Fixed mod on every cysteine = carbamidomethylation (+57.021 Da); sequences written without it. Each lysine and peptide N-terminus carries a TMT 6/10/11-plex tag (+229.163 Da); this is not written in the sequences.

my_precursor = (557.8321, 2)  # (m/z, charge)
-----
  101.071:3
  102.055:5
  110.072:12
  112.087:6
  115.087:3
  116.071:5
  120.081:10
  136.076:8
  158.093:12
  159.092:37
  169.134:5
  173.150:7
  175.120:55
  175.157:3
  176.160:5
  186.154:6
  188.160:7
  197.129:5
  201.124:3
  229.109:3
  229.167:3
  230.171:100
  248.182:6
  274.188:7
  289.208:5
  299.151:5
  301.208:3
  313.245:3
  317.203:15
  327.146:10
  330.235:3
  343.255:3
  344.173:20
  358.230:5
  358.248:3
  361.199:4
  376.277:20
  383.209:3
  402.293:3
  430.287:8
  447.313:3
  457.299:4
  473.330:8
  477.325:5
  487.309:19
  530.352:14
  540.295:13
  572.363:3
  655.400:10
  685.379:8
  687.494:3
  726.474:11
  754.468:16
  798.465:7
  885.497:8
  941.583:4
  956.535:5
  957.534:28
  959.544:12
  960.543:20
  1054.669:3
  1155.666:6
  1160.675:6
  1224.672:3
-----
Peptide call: SLGAPVWR
Estimated confidence: 0.95
Not ruled out: none close
Mods: only the fixed ones; Precursor error: -0.1 ppm; Intensity explained: 54%; Cleavages seen: 6 of 7; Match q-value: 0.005; From protein: Rab11 family-interacting protein 1 (RAB11FIP1, Q6WKZ4); Position in protein: 60-67; Taxon: Homo sapiens; Residues the ladder does not order: A4-P5
Matched peaks:
y1 175.120
y2 361.199
y6 685.379
y7 798.465
b1 317.203
b2 430.287
b3 487.309
b5 655.400
b6 754.468
y1-17 158.093
y2-17 344.173
y4-17 540.295
a1 289.208
a2 402.293
a6 726.474
internal PVW 383.209
imm(R-17) 112.087
imm(W) 159.092
tag ion 230.171

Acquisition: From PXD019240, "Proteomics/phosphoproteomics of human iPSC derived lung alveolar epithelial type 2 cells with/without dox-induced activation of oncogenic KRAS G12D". The biological material was derived from Homo sapiens. Recorded for this sample: strain: iPSC line with NKX2-1 GFP and SFTPC tdTomato reporters; material: iPSC-derived alveolar epithelial type 2 cells; genotype: doxycycline-inducible KRAS G12D in AAVS1; extract: whole proteome; tmt mix: doxycycline vs vehicle. The peptides result from digestion with trypsin. Spectra were acquired on Q Exactive HF-X. The software merged each recognised isotope cluster into one peak at charge 1.